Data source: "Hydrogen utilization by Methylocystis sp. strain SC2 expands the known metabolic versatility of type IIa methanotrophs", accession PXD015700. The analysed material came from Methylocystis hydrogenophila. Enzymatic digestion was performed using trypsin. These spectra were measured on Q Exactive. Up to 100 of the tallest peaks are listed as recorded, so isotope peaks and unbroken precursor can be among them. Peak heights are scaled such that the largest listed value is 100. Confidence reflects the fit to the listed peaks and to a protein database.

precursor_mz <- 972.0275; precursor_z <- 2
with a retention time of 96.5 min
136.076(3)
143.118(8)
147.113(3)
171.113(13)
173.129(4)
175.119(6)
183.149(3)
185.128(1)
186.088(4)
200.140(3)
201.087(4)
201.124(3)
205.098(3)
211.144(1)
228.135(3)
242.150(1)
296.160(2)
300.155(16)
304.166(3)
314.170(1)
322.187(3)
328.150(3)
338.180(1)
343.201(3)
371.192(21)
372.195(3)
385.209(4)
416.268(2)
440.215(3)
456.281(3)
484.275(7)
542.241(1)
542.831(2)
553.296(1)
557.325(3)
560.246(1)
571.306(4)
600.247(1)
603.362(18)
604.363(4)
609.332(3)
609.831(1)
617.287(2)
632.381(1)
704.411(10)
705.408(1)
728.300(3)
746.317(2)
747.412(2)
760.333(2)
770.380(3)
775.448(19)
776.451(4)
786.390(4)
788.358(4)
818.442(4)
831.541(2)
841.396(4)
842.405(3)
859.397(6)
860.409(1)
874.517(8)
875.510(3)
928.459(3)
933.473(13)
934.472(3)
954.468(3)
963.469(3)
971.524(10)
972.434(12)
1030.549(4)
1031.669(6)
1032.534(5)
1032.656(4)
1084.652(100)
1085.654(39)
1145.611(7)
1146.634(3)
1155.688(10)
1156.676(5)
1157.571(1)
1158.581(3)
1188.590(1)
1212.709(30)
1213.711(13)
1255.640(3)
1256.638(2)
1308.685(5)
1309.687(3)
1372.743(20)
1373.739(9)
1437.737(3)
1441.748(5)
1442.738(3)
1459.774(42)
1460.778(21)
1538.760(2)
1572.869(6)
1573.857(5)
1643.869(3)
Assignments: a2 (143.118), b2 (171.113), int. LS-CO (173.129), y1 (175.119), int. PL-CO (183.149), int. AL (185.128), int. EA (201.087), int. LS (201.124), int. PL (211.144), int. EAL-H2O (296.160), b3 (300.155), int. EAL (314.170), y2 (322.187), b4 (371.192), b4 13C (372.195), a5 (456.281), b5 (484.275), y10++ (542.831), b6-H2O (553.296), b6 (571.306), y5 (603.362), y5 13C (604.363), y6 (704.411), y7 (775.448), y7 13C (776.451), b8 (788.358), b9-H2O (841.396), b9-H2O 13C (842.405), b9 (859.397), y8 (874.517), y10 (1084.652), y10 13C (1085.654), y11 (1155.688), y12 (1212.709), y12 13C (1213.711), y13 (1372.743), y13 13C (1373.739), b15 (1437.737), y14-H2O (1441.748), y14 (1459.774), y14 13C (1460.778), y15 (1572.869)
Sequence: AVEALSC[+57.0215]GAPLVATPLAFR
Chance of being right: 99%
Could also be: none
Error: +3.0 ppm; Intensity explained: 72%; Backbone bonds with an ion: 15 of 18; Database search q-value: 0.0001; Order not shown by the fragments: A1-V2, P10-L11, L16-A17